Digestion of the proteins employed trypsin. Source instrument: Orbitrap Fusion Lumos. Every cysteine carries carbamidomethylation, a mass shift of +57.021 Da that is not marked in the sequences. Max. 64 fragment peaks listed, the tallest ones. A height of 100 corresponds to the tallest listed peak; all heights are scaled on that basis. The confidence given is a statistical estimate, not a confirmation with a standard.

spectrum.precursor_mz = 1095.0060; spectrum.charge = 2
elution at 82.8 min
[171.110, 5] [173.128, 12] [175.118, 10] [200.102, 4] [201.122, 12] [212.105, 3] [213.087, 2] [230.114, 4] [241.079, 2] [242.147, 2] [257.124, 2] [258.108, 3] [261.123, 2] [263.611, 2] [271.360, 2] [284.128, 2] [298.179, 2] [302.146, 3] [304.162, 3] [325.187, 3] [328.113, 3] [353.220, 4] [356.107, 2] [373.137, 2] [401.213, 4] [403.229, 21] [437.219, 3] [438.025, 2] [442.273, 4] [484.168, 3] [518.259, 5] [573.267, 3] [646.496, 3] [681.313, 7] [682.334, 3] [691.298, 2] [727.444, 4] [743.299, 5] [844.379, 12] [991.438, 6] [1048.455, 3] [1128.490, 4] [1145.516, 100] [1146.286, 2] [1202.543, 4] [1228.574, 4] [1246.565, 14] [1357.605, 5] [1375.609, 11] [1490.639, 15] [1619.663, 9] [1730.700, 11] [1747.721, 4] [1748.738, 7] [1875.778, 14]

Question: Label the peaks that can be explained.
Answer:
175.118 y1
304.162 y2
403.229 y3
518.259 y4
681.313 y5
844.379 y6
991.438 y7
1048.455 y8
1145.516 y9
573.267 y9++
1246.565 y10
1375.609 y11
1490.639 y12
1619.663 y13
1747.721 y14
1875.778 y16
201.122 b2
442.273 b5
1128.490 y9-NH3
1228.574 y10-H2O
1357.605 y11-H2O
1730.700 y14-NH3
353.220 b4-H2O
682.334 b7-NH3
173.128 a2
171.110 internal IG
200.102 internal AQ
230.114 internal QE-CO
242.147 internal IGA
257.124 internal GAQ
258.108 internal QE
302.146 internal PGF
743.299 internal PGFYYD
1748.738 y14 isotope

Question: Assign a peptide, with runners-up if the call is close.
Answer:
1. TVIGAQEDETPGFYYDVER (secure, 99%)

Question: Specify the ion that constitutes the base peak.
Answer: What appears at m/z 1145.516 is y9, namely the last 9 residues (PGFYYDVER), charge 1+.